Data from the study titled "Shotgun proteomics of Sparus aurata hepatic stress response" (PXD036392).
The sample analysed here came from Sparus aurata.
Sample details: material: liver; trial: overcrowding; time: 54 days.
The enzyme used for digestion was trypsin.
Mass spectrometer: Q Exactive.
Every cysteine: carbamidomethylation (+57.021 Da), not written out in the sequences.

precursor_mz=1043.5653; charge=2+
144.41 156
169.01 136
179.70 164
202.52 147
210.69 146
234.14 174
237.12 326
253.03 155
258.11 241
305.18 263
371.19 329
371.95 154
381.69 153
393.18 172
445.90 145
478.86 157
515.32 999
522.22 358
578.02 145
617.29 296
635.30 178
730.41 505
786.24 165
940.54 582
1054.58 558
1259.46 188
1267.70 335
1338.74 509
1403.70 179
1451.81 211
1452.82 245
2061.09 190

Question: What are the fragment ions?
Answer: 234.14 (y2), 305.18 (y3), 515.32 (y5), 730.41 (y7), 940.54 (y9), 1054.58 (y10), 1267.70 (y12), 1338.74 (y13), 1451.81 (y14), 393.18 (b3), 522.22 (b4), 635.30 (b5), 617.29 (b5-18), 237.12 (a2), 258.11 (internal QE), 371.19 (internal QEL)

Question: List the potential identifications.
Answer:
1. TYQELIANVNPISQPLASK (confidence 99%)

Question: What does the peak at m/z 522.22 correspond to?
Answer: Ion: b4. m/z: 522.22. Corresponds to the first 4 residues (TYQE), charge 1+.

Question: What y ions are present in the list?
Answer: y2, y3, y5, y7, y9, y10, y12, y13 and y14.

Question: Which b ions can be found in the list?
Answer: b3, b4 and b5.